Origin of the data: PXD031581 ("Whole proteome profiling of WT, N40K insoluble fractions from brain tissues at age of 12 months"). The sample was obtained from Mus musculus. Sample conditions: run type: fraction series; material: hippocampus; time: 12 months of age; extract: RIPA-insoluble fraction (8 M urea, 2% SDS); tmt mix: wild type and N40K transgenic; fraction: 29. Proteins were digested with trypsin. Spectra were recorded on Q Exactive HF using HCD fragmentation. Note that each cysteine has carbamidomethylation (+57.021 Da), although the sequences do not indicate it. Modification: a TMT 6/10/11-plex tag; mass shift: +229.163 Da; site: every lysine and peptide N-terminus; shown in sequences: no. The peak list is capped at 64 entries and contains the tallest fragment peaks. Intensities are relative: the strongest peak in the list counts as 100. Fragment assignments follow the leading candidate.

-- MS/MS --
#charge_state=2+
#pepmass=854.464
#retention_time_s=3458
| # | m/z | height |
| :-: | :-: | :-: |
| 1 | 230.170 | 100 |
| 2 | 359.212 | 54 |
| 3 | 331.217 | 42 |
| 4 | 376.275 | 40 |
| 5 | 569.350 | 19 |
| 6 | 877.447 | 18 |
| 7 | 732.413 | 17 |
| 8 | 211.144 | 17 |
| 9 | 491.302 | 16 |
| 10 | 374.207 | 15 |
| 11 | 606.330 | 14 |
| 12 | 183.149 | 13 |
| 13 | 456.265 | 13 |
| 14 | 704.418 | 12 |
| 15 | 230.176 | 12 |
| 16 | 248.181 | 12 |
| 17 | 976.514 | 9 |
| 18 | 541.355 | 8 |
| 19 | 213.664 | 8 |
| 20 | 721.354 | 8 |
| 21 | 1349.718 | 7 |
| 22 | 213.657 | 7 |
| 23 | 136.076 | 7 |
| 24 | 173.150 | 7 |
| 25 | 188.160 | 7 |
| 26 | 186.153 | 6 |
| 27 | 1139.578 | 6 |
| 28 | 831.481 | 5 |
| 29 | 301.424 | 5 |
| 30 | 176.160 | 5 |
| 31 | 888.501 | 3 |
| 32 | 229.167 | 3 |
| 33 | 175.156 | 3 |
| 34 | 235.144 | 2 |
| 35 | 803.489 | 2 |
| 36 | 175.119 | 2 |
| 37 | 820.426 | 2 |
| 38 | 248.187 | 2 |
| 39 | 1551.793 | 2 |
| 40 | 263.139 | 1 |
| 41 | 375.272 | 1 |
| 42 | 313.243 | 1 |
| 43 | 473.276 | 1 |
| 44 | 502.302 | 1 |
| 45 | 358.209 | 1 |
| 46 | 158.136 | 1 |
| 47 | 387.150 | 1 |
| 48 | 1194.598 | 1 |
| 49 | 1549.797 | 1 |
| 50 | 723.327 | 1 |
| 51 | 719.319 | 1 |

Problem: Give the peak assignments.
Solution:
376.275,y1 +K
491.302,y2 +D
606.330,y3 +D
721.354,y4 +D
820.426,y5 +V
877.447,y6 +G
976.514,y7 +V
1139.578,y8 +Y
1349.718,y10 +PL
359.212,b1 +E
456.265,b2 +P
569.350,b3 +L
732.413,b4 +Y
831.481,b5 +V
888.501,b6 +G
331.217,a1
541.355,a3
704.418,a4
803.489,a5
183.149,internal PL-CO
211.144,internal PL
235.144,internal YV-CO
263.139,internal YV
374.207,internal PLY
387.150,internal GVDD
473.276,internal PLYV
136.076,immonium Y
230.170,cleaved tag

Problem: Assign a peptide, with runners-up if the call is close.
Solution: EPLYVGVDDDK - 99%

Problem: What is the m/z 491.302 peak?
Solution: m/z: 491.302 | Ion: y2 | Description: the last 2 residues (DK), charge 1+